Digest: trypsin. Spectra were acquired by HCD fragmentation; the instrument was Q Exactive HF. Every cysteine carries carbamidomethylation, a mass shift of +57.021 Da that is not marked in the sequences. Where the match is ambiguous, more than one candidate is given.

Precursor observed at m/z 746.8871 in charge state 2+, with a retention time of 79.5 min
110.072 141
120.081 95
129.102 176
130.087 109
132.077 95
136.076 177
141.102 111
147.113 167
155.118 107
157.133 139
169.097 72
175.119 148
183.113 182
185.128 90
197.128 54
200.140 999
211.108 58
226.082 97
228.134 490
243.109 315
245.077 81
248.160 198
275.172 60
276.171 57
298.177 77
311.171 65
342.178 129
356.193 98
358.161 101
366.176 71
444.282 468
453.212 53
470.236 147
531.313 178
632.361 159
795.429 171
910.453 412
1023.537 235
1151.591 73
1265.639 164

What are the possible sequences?
NINQIDYTSPVTK
Match confidence: secure

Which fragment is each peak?
147.113 → y_1
248.160 → y_2
444.282 → y_4
531.313 → y_5
632.361 → y_6
795.429 → y_7
910.453 → y_8
1023.537 → y_9
1151.591 → y_10
1265.639 → y_11
228.134 → b_2
342.178 → b_3
470.236 → b_4
129.102 → y_1-H2O
130.087 → y_1-NH3
211.108 → b_2-NH3
453.212 → b_4-NH3
200.140 → a_2
197.128 → int PV
243.109 → int NQ
298.177 → int PVT
356.193 → int INQ
136.076 → Imm-Y

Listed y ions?
y1, y2, y4, y5, y6, y7, y8, y9, y10 and y11.

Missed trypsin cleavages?
There are none.

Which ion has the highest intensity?
At m/z 200.140: a_2, corresponding to the first 2 residues (NI), charge 1+, minus CO.

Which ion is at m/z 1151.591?
Assignment for m/z 1151.591: y_10, i.e. the last 10 residues (QIDYTSPVTK), charge 1+.